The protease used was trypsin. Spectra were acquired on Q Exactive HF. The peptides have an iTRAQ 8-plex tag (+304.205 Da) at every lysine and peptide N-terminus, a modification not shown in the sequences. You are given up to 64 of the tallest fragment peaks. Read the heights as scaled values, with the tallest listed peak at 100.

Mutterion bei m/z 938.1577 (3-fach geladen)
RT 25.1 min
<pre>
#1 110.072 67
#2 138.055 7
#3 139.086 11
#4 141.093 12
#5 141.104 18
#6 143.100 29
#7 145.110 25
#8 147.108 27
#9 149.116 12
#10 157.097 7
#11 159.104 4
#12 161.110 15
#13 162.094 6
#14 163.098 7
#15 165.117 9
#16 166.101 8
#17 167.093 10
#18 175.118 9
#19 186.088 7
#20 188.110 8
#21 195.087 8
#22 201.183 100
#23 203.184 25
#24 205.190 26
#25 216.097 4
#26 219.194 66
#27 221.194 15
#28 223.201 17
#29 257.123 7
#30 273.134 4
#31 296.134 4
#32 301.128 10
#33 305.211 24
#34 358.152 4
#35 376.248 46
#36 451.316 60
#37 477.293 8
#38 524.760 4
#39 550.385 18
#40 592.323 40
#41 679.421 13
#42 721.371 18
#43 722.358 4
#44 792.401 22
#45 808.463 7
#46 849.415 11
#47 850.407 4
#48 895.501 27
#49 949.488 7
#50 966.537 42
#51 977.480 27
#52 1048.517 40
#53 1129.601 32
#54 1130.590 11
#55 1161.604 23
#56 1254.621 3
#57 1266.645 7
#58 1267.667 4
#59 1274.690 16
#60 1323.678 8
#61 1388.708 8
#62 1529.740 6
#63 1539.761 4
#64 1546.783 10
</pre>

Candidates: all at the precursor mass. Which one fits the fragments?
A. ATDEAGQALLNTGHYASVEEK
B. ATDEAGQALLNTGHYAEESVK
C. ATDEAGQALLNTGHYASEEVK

Candidate C, ATDEAGQALLNTGHYASEEVK.

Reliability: firm, 99%
Assignments: 110.072 [imm(H)], 167.093 [internal GH-CO], 186.088 [internal GQ], 195.087 [internal GH], 216.097 [internal NT], 257.123 [internal AGQ], 273.134 [internal HY-CO], 296.134 [internal TGH], 301.128 [internal HY], 305.211 [tag ion], 358.152 [internal GHY], 376.248 [b1], 451.316 [y1], 477.293 [b2], 550.385 [y2], 592.323 [b3], 679.421 [y3], 721.371 [b4], 792.401 [b5], 808.463 [y4], 849.415 [b6], 895.501 [y5], 949.488 [a7], 966.537 [y6], 977.480 [b7], 1048.517 [b8], 1129.601 [y7], 1161.604 [b9], 1266.645 [y8], 1274.690 [b10], 1323.678 [y9], 1388.708 [b11], 1546.783 [b13]